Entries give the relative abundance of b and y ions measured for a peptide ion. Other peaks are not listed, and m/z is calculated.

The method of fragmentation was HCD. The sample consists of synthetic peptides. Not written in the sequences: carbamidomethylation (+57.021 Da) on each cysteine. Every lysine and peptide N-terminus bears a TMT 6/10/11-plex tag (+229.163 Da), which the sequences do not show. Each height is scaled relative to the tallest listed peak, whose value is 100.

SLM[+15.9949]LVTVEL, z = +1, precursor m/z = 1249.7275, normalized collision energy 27
  (317.202 3) b1+
  (430.286 13) b2+
  (577.322 19) b3+
  (690.406 38) b4+
  (789.474 100) b5+
  (890.522 58) b6+
  (989.590 81) b7+
  (1118.633 62) b8+

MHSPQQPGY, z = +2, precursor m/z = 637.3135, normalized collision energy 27
  (239.103 5) y2+
  (336.155 74) y3+
  (361.211 1) b1+
  (405.710 13) b5++
  (464.214 3) y4+
  (469.739 46) b6++
  (498.270 8) b2+
  (518.266 3) b7++
  (546.777 10) b8++
  (585.302 23) b3+
  (689.325 4) y6+
  (776.357 2) y7+
  (810.413 21) b5+
  (938.472 100) b6+

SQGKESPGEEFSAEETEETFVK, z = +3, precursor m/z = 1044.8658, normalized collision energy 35
  (317.202 11) b1+
  (376.276 100) y1+
  (430.274 9) b4++
  (445.261 9) b2+
  (475.344 43) y2+
  (494.795 30) b5++
  (538.311 35) b6++
  (586.837 3) b7++
  (615.348 9) b8++
  (622.413 38) y3+
  (679.869 46) b9++
  (723.460 48) y4+
  (744.391 85) b10++
  (817.925 52) b11++
  (852.503 34) y5+
  (861.441 54) b12++
  (896.960 34) b13++
  (961.481 64) b14++
  (981.545 33) y6+
  (988.583 19) b5+
  (1026.002 49) b15++
  (1075.615 23) b6+
  (1076.526 20) b16++
  (1082.593 44) y7+
  (1141.047 16) b17++
  (1205.569 19) b18++
  (1211.636 23) y8+
  (1256.092 12) b19++
  (1329.627 7) b20++
  (1340.678 21) y9+
  (1344.668 4) y20++
  (1358.732 5) b9+
  (1411.715 14) y10+
  (1487.774 14) b10+
  (1498.747 12) y11+
  (1645.816 5) y12+